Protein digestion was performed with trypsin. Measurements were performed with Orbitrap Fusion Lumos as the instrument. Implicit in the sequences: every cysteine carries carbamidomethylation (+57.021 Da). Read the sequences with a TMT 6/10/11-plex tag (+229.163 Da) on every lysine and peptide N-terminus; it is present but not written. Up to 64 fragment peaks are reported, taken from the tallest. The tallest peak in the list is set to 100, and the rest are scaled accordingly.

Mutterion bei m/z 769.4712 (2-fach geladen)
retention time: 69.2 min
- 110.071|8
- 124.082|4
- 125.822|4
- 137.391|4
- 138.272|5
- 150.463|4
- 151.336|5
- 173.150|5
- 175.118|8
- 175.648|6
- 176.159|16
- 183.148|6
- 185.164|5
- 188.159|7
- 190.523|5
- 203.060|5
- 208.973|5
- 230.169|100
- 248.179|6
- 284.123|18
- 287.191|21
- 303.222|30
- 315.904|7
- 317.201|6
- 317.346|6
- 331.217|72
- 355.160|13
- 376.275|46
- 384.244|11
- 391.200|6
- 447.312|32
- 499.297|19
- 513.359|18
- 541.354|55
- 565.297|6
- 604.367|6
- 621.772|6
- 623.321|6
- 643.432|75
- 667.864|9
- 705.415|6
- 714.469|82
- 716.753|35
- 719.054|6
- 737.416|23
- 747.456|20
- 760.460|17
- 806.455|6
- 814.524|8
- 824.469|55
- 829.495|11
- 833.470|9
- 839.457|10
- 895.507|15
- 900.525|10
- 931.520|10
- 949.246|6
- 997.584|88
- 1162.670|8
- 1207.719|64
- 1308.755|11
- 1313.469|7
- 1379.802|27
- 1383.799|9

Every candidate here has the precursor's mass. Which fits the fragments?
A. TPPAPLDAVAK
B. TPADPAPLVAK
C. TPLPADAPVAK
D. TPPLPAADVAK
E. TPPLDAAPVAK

C

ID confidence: firm, 99%
Fragment ions: 230.169 = whole tag; 284.123 = PAD internal; 303.222 = a1; 331.217 = b1; 355.160 = PADA internal; 376.275 = y1; 447.312 = y2; 499.297 = y8(2+); 513.359 = a3; 541.354 = b3; 565.297 = PLPADA internal; 604.367 = y10(2+); 643.432 = y4; 714.469 = y5; 760.460 = precursor-H2O(2+); 806.455 = b6-H2O; 824.469 = b6; 829.495 = y6; 895.507 = b7; 900.525 = y7; 997.584 = y8; 1162.670 = b10; 1207.719 = y10